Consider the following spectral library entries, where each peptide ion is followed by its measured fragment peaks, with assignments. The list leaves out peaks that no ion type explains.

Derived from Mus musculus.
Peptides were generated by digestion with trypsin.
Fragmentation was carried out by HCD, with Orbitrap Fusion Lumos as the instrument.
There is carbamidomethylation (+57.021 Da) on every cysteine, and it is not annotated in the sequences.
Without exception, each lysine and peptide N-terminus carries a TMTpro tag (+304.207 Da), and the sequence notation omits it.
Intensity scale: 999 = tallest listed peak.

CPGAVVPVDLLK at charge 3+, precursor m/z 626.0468
169.134	310	VP-CO internal
197.128	173	VP internal
305.215	94	cleaved tag
312.155	597	PVD internal
325.188	73	PGAV internal
425.239	189	PVDL internal
451.320	947	y1
465.245	528	b1
494.823	62	y6++
564.404	690	y2
619.320	274	b3
662.363	89	a4
677.487	176	y3
690.357	999	b4
761.432	87	a5
789.424	793	b5
792.515	373	y4
888.493	470	b6
891.587	73	y5
988.639	447	y6
How sure: very strong